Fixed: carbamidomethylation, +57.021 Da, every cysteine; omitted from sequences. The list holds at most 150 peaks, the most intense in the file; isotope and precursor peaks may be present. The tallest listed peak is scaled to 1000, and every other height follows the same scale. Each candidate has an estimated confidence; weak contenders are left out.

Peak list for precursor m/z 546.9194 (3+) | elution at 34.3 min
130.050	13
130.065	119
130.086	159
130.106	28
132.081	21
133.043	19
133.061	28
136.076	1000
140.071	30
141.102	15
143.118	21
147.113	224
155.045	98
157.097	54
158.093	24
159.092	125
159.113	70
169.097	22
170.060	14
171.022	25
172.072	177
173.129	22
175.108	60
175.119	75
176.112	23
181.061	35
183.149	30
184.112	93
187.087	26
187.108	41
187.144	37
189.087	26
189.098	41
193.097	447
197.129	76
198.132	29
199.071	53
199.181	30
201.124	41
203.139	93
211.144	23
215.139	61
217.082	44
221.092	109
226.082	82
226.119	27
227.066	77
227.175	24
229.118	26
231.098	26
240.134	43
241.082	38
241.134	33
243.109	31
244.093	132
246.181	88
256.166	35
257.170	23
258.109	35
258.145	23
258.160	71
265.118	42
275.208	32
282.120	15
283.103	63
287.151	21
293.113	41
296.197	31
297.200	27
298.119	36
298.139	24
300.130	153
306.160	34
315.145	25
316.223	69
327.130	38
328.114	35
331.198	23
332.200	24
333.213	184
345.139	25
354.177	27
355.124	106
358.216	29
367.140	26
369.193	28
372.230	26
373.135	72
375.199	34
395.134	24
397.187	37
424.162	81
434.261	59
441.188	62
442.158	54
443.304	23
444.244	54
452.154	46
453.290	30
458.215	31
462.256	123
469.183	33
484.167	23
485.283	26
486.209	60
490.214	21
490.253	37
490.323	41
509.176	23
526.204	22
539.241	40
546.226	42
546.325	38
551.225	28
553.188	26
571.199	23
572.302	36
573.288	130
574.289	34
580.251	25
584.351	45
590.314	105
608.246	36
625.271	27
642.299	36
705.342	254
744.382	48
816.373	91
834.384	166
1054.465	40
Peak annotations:
* 136.076 = imm. Y
* 193.097 = internal-GY-CO
* 705.342 = y6+
* 147.113 = y1+
* 333.213 = y3+
* 172.072 = b2+
* 834.384 = y7+
* 130.086 = y1-NH3+
* 300.130 = b3+
* 244.093 = internal-DQ
* 573.288 = y5-NH3+
* 159.092 = imm. W
* 462.256 = y4+
* 221.092 = internal-GY
* 355.124 = internal-EDQ-H2O
* 590.314 = y5+
* 155.045 = b2-NH3+
* 816.373 = y7-H2O+
* 246.181 = y2+
* 373.135 = internal-EDQ
* 159.113 = internal-SV-CO
* 283.103 = b3-NH3+
* 486.209 = b4+
* 444.244 = y4-H2O+
* 157.097 = internal-VG
* 199.071 = internal-ES-H2O
* 217.082 = internal-ES
* 265.118 = internal-YE-CO
* 187.108 = internal-SV
* 293.113 = internal-YE
* 1054.465 = y9+
* 327.130 = internal-QES-H2O
* 572.302 = y5-H2O+
* 642.299 = b6+
* 258.109 = internal-QE
* 574.289 = y5-NH3+ M+1
* 469.183 = b4-NH3+
* 458.215 = a4+
* 243.109 = internal-NQ
* 625.271 = b6-NH3+
* 189.087 = internal-ES-CO
* 315.145 = internal-QW
* 345.139 = internal-QES
* 169.097 = internal-SV-H2O
* 287.151 = y5-NH3++
* 282.120 = b3-H2O+
Best candidate: GNQWVGYEDQESVK - 0.99
Monoisotopic mass: 1637.7322 Da
Mass error: +2.6 ppm
Intensity explained: 61%
From protein: Chitinase-3-like protein 1 (CHI3L1, A0A3Q2LG11)
Location: 326-339
Neutral mass: 1637.736 Da
Residues the ladder does not order: G1-N2

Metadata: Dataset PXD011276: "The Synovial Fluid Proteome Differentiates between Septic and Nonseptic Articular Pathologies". The material is from Equus caballus. Digestion was done with trypsin. The instrument in this experiment was Q Exactive.